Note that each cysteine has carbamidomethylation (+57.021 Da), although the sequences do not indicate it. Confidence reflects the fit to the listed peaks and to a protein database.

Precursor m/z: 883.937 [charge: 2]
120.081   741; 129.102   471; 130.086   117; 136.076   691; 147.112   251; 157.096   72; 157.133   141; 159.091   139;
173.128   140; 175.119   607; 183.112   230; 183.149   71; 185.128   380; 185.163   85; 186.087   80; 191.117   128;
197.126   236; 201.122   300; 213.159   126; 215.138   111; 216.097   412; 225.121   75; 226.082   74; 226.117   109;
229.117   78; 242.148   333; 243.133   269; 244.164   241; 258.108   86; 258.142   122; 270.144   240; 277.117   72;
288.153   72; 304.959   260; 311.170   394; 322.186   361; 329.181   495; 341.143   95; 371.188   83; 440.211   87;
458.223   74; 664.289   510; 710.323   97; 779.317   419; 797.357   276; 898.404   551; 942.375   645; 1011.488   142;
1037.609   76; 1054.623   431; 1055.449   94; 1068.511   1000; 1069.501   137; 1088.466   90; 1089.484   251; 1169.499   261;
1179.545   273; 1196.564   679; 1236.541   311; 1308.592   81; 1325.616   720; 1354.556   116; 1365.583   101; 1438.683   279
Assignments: immonium F = 120.081, a2 = 173.128, y1 = 175.119, b2-H2O = 183.112, int QG = 186.087, int LT-H2O = 197.126, b2 = 201.122, int LT = 215.138, int SQ = 216.097, int LE-H2O = 225.121, int QL = 242.148, int LE = 243.133, int EQ = 258.108, int EF = 277.117, b3-H2O = 311.170, y2 = 322.186, b3 = 329.181, int QLE = 371.188, int SQLE = 458.223, y5 = 710.323, y6 = 797.357, y7 = 898.404, y8 = 1011.488, y9 = 1068.511, y10-NH3 = 1179.545, y10 = 1196.564, y11-NH3 = 1308.592, y11 = 1325.616, y12 = 1438.683
Peptide: ISQLEQGLTSMQEFR
Certainty: confident, 99%
Chemical formula: C75H123N21O26S
Calculated mass: 1765.8669 Da
Cleavages seen: 11 of 14
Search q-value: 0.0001
Protein match: Sperm-associated antigen 5 (Spag5, Q7TME2)
Species: Mus musculus
Observed mass: 1765.859 Da
Order not fixed by the main ion series: I1-S2, M11-E13

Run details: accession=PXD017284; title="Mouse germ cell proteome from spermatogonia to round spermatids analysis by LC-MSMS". Biological source: Mus musculus. Conditions of this sample: material: male germ cells; fraction: fraction 3. Digestion enzyme: trypsin. Mass spectrometer Q Exactive HF, fragmentation HCD.